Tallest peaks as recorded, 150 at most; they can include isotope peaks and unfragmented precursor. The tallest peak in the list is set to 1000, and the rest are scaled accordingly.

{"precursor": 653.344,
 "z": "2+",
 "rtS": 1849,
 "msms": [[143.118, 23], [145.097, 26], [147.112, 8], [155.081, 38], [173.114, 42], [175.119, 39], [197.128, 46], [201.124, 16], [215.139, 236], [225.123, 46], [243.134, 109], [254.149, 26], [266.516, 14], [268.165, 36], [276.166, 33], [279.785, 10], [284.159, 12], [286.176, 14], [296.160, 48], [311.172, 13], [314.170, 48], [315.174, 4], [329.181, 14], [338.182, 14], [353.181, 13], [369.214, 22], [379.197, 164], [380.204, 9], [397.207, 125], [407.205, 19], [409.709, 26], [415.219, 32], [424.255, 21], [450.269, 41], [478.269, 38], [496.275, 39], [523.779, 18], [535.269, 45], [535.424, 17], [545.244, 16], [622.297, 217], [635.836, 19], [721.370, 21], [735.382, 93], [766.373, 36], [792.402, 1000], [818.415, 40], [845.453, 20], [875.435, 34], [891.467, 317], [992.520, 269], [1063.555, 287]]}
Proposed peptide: ELATVGLSQMTR
Reliability: confident
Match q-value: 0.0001; Measured neutral mass: 1304.673 Da; Residues the ladder does not order: E1-L2
Labelled peaks: 175.12: y1 +R; 276.17: y2 +T; 407.21: y3 +M; 535.27: y4 +Q; 622.30: y5 +S; 735.38: y6 +L; 792.40: y7 +G; 891.47: y8 +V; 992.52: y9 +T; 1063.56: y10 +A; 243.13: b2 +EL; 314.17: b3 +A; 415.22: b4 +T; 225.12: b2-H2O; 296.16: b3-H2O; 397.21: b4-H2O; 496.28: b5-H2O; 215.14: a2; 286.18: a3; 201.12: internal-TV; 311.17: internal-LSQ-H2O; 329.18: internal-LSQ; 315.17: b3 13C

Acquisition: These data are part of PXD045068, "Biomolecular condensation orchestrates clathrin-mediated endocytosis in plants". Sample source (organism): Arabidopsis thaliana. Experimental condition: strain: PSB-D; material: cell suspension culture. Protease for the digest: trypsin. Mass spectrometer: Q Exactive.